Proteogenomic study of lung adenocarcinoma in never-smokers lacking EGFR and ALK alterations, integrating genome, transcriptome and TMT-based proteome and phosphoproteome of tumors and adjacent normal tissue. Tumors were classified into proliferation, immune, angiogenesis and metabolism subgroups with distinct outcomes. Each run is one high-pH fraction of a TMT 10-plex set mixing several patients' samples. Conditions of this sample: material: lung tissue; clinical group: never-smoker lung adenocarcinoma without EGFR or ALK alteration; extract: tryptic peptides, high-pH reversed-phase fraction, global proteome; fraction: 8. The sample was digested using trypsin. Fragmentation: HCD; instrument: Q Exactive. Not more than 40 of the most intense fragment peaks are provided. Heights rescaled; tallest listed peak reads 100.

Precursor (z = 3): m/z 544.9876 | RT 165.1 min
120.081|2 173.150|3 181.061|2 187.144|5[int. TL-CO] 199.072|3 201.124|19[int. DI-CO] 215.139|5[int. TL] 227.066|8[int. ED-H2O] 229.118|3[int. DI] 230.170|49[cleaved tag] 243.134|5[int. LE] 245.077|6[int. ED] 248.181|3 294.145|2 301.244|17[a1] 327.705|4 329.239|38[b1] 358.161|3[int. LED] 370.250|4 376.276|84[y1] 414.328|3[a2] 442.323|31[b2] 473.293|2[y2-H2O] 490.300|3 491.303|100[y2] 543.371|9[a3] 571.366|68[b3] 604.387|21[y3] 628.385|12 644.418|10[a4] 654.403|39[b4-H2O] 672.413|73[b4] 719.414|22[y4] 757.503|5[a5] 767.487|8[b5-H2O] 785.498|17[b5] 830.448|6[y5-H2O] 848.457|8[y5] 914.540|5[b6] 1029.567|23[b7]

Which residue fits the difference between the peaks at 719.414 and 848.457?
Observed 129.043, residue mass 129.043, matched to glutamate (E).

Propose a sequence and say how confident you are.
[+229.1629]-VLETLEDIDK[+229.1629]
Assignment confidence: 0.99

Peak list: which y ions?
y1, y2, y3, y4 and y5.

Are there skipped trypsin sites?
No site was missed.